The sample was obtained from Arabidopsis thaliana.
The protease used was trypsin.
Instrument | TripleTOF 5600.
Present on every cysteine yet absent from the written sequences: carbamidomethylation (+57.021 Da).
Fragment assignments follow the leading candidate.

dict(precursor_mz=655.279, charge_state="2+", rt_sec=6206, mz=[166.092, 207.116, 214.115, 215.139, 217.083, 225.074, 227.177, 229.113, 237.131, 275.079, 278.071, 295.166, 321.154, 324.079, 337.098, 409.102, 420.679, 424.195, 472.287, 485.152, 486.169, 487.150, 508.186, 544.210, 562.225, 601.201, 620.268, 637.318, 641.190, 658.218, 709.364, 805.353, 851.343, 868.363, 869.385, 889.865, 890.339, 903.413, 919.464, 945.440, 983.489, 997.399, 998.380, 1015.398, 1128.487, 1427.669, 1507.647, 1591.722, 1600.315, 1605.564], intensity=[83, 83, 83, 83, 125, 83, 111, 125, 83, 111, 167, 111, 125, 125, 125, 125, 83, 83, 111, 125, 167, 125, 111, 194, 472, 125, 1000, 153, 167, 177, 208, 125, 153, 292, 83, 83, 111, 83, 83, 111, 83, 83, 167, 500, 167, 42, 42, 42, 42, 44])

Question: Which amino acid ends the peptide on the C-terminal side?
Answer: Tyrosine (Y)

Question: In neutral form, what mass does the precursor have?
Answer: Neutral mass: 1308.543 Da; formula: (m/z − 1.00728) × 2.

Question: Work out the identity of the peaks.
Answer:
1015.398 b9
868.363 b8
709.364 y6
658.218 b6
641.190 b6-NH3
998.380 b9-NH3
1128.487 b10
851.343 b8-NH3
601.201 b5
275.079 b2
295.166 y2
903.413 y8-NH3
997.399 b9-H2O

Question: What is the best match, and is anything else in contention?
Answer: NCDPNGPLM(ox)LY - confident, 99%

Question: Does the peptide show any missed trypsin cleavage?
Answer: No missed cleavages.